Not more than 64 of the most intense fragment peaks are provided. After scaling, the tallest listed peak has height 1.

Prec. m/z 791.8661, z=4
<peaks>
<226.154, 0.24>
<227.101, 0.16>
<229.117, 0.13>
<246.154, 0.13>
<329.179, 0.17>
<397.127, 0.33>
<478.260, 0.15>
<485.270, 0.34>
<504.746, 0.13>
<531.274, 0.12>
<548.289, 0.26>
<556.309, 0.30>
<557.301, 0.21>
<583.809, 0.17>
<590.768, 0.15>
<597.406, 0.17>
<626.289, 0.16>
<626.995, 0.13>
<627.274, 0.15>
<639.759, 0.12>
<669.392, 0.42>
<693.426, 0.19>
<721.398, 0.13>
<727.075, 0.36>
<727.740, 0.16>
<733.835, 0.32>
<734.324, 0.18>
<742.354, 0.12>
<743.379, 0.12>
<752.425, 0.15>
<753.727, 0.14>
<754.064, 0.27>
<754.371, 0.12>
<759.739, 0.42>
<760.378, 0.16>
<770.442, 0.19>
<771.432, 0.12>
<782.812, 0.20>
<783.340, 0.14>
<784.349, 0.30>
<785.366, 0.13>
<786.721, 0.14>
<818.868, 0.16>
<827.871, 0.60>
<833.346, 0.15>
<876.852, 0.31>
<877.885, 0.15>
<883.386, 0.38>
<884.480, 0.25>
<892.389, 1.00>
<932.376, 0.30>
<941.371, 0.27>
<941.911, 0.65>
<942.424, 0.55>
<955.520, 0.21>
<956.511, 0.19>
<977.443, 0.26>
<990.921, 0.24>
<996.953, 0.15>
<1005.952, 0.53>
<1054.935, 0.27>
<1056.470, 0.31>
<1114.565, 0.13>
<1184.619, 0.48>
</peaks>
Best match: KAEGVALTNATGAVESTSQAGDRGS[+79.9663]VSSYDR
Assignment confidence: 80%
Other candidates: KAEGVALTNATGAVESTSQAGDRGSVS[+79.9663]SYDR (10%); KAEGVALTNATGAVESTSQAGDRGSVSS[+79.9663]YDR (5%)
Protein match: Protein kinase C and casein kinase substrate in neurons protein 1 (PACSIN1, G7MRS0); Position in protein: 322-352; Protein's organism: Macaca mulatta
Ion assignments for the leading candidate: y5 at 627.274, y11^2+ at 639.759, y14^2+ at 782.812, y15^2+ at 833.346, y16^2+ at 876.852, y17^2+ at 941.371, y18^2+ at 990.921, y20^2+ at 1054.935, b3 at 329.179, b5 at 485.270, b6 at 556.309, b7 at 669.392, b8 at 770.442, b9 at 884.480, b10 at 955.520, b10^2+ at 478.260, b12^2+ at 557.301, b13 at 1184.619, y9-H3PO4^2+ at 504.746, y11-H3PO4^2+ at 590.768, y12-H3PO4^2+ at 626.289, y14-H3PO4^2+ at 733.835, y15-H3PO4^2+ at 784.349, y16-H3PO4^2+ at 827.871, y17-H3PO4^2+ at 892.389, y17-H2O^2+ at 932.376, y18-H3PO4^2+ at 941.911, y19-H3PO4^2+ at 977.443, y20-H3PO4^2+ at 1005.952, y21-H3PO4^2+ at 1056.470, b8-H2O at 752.425, b12-H2O^2+ at 548.289, b13-H2O^2+ at 583.809, int VE at 229.117

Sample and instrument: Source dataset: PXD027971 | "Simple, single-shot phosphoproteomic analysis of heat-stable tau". Species listed for the study: Macaca mulatta and Rattus norvegicus. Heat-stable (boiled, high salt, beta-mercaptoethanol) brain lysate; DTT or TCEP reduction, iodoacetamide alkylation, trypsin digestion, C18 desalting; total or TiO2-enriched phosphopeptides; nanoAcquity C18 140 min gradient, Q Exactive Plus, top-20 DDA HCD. Sample conditions: material: dorsolateral prefrontal cortex; time: 7 years of age; age group: young; extract: heat-stable fraction, TiO2 phosphopeptide enrichment. Cleavage enzyme: trypsin.